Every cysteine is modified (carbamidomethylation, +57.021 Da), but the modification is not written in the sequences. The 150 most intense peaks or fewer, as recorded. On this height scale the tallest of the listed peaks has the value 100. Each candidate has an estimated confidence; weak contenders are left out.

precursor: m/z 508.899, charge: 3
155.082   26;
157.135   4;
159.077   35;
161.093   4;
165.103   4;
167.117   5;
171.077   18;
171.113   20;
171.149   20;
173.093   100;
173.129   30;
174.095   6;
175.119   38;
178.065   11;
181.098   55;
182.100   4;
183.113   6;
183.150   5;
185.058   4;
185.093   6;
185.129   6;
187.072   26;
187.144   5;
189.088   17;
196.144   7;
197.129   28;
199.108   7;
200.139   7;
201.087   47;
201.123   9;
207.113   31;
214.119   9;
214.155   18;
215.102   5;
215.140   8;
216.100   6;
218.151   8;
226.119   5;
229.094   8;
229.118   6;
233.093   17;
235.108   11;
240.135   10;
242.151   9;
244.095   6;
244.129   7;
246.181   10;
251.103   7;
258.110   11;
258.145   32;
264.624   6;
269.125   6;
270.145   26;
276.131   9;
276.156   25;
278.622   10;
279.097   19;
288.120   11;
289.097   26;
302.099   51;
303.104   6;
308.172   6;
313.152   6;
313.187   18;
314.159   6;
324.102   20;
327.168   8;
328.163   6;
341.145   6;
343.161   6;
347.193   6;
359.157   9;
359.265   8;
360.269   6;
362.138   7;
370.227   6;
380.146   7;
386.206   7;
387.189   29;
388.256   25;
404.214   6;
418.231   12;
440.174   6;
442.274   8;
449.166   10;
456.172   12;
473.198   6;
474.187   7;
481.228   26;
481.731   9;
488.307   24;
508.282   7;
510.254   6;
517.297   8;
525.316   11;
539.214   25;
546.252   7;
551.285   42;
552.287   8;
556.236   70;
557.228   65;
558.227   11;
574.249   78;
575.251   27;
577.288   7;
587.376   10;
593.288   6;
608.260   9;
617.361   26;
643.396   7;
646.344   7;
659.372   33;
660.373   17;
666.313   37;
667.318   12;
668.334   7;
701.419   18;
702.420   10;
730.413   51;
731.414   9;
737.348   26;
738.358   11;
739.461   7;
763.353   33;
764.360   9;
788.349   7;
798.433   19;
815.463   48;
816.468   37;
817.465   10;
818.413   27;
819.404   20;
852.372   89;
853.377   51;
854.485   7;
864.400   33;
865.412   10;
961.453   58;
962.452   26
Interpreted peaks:
276.156,y2+ +EK
404.214,y3+ +Q
551.285,y4+ +F
666.313,y5+ +D
737.348,y6+ +A
852.372,y7+ +D
244.129,b2+ +KD
359.157,b3+ +D
473.198,b4+ +N
574.249,b5+ +T
788.349,b7+ +VD
258.145,y2-H2O+
386.206,y3-H2O+
387.189,y3-NH3+
226.119,b2-H2O+
341.145,b3-H2O+
171.077,b3-H2O++
456.172,b4-NH3+
556.236,b5-H2O+
557.228,b5-NH3+
278.622,b5-H2O++
328.163,b6-H2O++
546.252,a5+
302.099,int DAD
449.166,int DADF
303.104,int DAD 13C
552.287,y4+ 13C
558.227,b5-NH3+ 13C
575.251,b5+ 13C
667.318,y5+ 13C
853.377,y7+ 13C
ID: KDDNTVDADFQEK [99%]
PTMs: none
Formula: C63H97N17O27
Calculated monoisotopic mass: 1523.6740 Da
Explained intensity: 32%
Bond coverage: 10 of 12
From protein: Chaperone, heat shock protein 70 (dnaK, B5YMV8)
Protein positions: 652-664
Neutral mass: 1523.675 Da
Order not fixed by the main ion series: K1-D2, E12-K13
Likely co-fragmented peptide: YCQLPTGECNKR (3+), giving y1+ 175.119, b2+ 324.102, y4+ 577.288, y6+ 763.353, y7+ 864.400, y8+ 961.453

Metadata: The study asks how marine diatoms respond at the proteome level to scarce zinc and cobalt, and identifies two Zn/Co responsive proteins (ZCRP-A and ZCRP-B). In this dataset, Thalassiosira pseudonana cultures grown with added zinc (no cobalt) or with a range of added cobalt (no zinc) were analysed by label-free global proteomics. Experimental condition: organism: Thalassiosira pseudonana; strain: CCMP1335; material: whole cells; treatment: cobalt added (no zinc); time: log phase; medium: EDTA-buffered trace metal seawater medium. Digestion enzyme: trypsin. Tandem mass spectra were obtained on Q Exactive.